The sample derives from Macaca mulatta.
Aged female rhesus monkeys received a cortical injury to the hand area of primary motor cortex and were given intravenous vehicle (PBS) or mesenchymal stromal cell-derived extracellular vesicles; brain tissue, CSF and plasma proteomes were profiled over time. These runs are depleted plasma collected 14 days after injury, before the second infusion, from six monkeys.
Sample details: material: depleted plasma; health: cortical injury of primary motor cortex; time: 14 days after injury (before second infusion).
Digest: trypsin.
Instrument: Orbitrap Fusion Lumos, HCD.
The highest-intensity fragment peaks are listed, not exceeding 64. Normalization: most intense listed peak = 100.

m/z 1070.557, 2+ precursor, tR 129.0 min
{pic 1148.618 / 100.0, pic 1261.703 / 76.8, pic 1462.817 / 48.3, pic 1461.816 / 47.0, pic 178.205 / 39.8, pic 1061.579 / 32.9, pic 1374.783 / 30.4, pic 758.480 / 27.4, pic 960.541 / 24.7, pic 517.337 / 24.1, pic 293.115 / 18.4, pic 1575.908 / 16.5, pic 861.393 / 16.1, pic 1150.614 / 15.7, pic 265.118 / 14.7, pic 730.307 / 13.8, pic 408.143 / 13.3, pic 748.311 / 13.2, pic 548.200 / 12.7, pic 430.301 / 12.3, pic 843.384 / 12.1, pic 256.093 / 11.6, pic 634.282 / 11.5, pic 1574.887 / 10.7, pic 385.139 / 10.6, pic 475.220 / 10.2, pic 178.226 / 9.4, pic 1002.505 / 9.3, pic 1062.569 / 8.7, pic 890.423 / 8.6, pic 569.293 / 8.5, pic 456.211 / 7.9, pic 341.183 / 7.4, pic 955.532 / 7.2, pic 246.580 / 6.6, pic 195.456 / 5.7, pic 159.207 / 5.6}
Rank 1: YEDGTLSLISTSDLQSGIIK (very strong)
Modifications: none | Elemental formula: C93H154N22O35 | Theoretical neutral mass: 2139.0947 Da | Explained intensity: 70% | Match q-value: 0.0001 | Precursor neutral mass: 2139.099 Da | Order not shown by the fragments: Y1-E2, G4-T5, S12-D13, L14-Q15, G17-K20
Explained peaks:
{pic 1148.618 / 100.0 [y11], pic 1261.703 / 76.8 [y12], pic 1462.817 / 48.3 [y14 isotope], pic 1461.816 / 47.0 [y14], pic 178.205 / 39.8 [none], pic 1061.579 / 32.9 [y10], pic 1374.783 / 30.4 [y13], pic 758.480 / 27.4 [y7], pic 960.541 / 24.7 [y9], pic 517.337 / 24.1 [y5], pic 293.115 / 18.4 [b2], pic 1575.908 / 16.5 [none], pic 861.393 / 16.1 [b8-H2O], pic 1150.614 / 15.7 [none], pic 265.118 / 14.7 [a2], pic 730.307 / 13.8 [none], pic 408.143 / 13.3 [b3], pic 748.311 / 13.2 [b7-H2O], pic 548.200 / 12.7 [b5-H2O], pic 430.301 / 12.3 [y4], pic 843.384 / 12.1 [none], pic 256.093 / 11.6 [none], pic 634.282 / 11.5 [none], pic 1574.887 / 10.7 [y15], pic 385.139 / 10.6 [none], pic 475.220 / 10.2 [none], pic 178.226 / 9.4 [none], pic 1002.505 / 9.3 [none], pic 1062.569 / 8.7 [none], pic 890.423 / 8.6 [none], pic 569.293 / 8.5 [none], pic 456.211 / 7.9 [none], pic 341.183 / 7.4 [none], pic 955.532 / 7.2 [none], pic 246.580 / 6.6 [none], pic 195.456 / 5.7 [none], pic 159.207 / 5.6 [none]}